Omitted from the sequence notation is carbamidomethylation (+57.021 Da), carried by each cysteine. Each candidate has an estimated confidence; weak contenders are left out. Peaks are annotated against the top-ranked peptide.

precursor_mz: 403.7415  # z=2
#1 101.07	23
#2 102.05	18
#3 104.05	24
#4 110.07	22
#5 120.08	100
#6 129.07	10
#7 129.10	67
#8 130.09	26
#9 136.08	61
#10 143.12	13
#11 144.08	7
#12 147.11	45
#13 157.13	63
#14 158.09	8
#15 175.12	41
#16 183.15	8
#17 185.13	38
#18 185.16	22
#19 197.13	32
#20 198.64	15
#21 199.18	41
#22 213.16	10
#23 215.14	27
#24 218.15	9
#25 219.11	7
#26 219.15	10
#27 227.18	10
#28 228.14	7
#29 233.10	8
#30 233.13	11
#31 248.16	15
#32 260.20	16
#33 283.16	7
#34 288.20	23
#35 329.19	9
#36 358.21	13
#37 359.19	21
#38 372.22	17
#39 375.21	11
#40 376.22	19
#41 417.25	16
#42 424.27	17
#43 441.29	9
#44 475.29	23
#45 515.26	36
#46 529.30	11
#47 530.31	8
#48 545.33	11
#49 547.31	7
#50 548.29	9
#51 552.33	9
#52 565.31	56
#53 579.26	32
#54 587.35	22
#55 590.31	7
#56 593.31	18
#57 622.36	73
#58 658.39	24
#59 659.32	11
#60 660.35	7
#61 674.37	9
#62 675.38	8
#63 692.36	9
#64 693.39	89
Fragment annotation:
ion	m/z
y1	147.11
y2	248.16
y3	376.22
y4	475.29
y5	622.36
y6	693.39
b2	185.13
y1-H2O	129.10
y1-NH3	130.09
y3-H2O	358.21
y3-NH3	359.19
y6-H2O	675.38
a2	157.13
imm Q	101.07
imm F	120.08
Best candidate: IAFVQTK 0.99
Elemental formula: C38H63N9O10
Mass error: -1.7 ppm
Bond coverage: 6 of 6
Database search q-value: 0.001
From protein: tRNA dimethylallyltransferase (miaA_2, A0A6N2WKL8)
Species: Bacteroides intestinalis
Probably co-isolated: GRPIQAGIELR, 3+, precursor 403.91. Ions: y1 175.12, y2 288.20, y3 417.25, b4 424.27, b5 552.33, y5 587.35, y6 658.39

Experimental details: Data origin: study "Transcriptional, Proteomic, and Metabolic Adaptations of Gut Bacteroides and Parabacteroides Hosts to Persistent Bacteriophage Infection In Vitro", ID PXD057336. Protease: trypsin. Instrument used: Orbitrap Exploris 480. Fragmentation used: HCD.